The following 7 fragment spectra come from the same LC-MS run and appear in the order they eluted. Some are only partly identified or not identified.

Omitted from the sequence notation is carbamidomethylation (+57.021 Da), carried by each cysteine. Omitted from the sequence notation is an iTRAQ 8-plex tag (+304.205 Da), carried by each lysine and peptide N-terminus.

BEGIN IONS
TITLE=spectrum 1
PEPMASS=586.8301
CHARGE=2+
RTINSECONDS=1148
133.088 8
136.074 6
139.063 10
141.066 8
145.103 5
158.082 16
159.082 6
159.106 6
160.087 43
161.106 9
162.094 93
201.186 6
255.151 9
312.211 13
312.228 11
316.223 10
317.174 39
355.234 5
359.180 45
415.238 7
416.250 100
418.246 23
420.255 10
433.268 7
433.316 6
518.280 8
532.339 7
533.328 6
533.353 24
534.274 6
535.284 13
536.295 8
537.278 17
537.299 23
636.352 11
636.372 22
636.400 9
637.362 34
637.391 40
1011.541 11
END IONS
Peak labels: -
Proposed peptides: no confident match

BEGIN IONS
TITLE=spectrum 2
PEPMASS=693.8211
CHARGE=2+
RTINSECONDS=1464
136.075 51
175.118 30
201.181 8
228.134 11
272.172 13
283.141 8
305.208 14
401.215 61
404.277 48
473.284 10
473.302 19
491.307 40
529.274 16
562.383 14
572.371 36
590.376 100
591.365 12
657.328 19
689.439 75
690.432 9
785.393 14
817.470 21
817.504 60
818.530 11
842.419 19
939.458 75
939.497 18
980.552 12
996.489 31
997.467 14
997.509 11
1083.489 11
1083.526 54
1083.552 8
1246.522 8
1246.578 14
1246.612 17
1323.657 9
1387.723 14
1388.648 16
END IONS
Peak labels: -
Proposed peptides: none found

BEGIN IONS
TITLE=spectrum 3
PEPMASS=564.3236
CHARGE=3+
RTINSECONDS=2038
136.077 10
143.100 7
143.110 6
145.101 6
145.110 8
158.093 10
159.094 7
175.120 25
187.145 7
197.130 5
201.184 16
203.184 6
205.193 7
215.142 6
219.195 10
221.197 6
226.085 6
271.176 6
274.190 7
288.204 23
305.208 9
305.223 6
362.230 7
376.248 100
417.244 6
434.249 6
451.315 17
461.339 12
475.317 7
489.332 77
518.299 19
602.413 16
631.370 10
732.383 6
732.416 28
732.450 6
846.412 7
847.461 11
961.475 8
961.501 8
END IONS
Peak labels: -
Proposed peptides: no confident match

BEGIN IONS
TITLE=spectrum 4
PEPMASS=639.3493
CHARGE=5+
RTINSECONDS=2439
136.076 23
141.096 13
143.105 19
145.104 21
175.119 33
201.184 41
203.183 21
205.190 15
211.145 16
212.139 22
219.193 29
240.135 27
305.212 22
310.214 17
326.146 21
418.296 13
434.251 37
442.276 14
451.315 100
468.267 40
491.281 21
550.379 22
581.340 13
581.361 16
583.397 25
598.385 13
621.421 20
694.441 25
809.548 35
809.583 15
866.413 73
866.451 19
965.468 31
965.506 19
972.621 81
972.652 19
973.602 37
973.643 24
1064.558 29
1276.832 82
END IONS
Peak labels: -
Proposed peptides: not identified

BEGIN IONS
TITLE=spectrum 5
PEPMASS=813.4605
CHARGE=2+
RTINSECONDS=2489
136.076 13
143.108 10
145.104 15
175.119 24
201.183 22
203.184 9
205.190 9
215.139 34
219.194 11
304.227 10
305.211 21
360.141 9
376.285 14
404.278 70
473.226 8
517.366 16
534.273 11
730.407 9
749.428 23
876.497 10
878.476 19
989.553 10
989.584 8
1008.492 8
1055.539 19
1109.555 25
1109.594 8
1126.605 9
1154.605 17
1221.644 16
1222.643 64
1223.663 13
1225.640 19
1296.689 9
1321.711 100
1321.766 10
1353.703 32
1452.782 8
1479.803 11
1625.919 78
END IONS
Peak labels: -
Proposed peptides: none found
Part of the spectrum fits: VLTEELYQAVR [z=2] - y1 175.12, b2 517.37, y6 749.43, b5 876.50, y7 878.48, b6 989.58, y10 1221.64

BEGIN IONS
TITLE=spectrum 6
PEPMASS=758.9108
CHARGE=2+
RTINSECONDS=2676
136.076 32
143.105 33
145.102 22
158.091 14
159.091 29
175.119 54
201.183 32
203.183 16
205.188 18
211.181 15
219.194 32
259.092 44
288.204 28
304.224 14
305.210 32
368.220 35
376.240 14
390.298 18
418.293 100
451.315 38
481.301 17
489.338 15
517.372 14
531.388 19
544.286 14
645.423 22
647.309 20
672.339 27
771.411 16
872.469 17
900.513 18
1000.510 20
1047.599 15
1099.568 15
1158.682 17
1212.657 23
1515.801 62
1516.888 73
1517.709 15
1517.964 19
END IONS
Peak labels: -
Proposed peptides: unknown

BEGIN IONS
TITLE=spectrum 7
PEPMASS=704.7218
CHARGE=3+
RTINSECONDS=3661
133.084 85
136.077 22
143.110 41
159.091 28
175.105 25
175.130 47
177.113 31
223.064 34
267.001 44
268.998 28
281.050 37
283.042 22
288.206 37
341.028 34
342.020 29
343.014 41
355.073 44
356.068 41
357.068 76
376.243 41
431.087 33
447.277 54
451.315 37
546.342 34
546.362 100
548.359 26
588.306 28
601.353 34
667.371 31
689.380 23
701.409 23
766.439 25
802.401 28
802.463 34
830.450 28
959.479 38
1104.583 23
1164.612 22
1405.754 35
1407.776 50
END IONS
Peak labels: -
Proposed peptides: not identified

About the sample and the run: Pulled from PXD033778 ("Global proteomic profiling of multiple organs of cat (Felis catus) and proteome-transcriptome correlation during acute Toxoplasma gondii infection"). In terms of species, the sample is from Felis catus. The sample was digested using trypsin. For these measurements the instrument was TripleTOF 5600.